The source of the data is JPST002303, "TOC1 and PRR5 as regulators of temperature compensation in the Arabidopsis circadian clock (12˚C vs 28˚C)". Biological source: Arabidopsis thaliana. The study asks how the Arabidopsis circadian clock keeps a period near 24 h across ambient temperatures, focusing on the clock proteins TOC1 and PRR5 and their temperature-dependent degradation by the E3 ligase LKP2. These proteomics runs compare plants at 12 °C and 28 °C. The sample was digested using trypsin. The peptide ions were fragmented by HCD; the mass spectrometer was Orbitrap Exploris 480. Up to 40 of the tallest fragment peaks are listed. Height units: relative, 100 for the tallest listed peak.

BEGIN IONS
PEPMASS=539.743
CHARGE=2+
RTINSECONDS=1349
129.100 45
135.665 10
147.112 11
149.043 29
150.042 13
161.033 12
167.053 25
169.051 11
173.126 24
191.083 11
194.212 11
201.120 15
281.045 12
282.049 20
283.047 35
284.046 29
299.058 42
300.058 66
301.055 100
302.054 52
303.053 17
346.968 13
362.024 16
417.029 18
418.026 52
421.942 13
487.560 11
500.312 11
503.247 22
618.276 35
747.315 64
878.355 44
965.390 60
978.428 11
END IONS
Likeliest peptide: LSMEDAQER (very strong)
PTMs: none | Bonds covered: 5 of 8 | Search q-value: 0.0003 | Neutral mass: 1077.471 Da | Residues whose order the peaks leave open: A6-R9
Interpreted peaks: {"173.126": "a2", "201.120": "b2", "503.247": "y4", "618.276": "y5", "747.315": "y6", "878.355": "y7", "965.390": "y8"}